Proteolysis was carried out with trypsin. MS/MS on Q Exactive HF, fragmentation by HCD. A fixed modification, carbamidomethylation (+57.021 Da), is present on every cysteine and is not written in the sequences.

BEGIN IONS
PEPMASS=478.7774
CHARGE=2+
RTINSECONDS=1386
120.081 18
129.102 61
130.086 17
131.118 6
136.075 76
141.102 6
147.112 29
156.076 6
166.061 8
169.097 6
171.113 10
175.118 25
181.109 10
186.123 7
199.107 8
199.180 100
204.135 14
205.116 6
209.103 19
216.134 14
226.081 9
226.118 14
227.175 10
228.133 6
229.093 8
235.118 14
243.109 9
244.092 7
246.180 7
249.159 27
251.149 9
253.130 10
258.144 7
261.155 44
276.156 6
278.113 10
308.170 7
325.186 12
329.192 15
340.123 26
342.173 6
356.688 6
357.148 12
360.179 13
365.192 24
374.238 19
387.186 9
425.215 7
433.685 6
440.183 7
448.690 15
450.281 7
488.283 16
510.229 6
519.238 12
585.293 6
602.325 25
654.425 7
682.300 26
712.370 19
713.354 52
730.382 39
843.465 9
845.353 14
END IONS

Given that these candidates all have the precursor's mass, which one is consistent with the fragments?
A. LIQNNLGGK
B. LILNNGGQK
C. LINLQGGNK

A = LIQNNLGGK. Ion matches (b and y): 9 for A, 4 for B and 5 for C.

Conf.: 0.99
Identified fragments:
y(1)-H2O	129.102
y(1)-NH3	130.086
y(1)	147.112
y(2)-H2O	186.123
a(2)	199.180
y(2)	204.135
b(2)	227.175
internal-LGG	228.133
y(3)	261.155
y(4)	374.238
y(5)	488.283
y(6)-NH3	585.293
y(6)	602.325
y(7)-NH3	713.354
y(7)	730.382
y(8)	843.465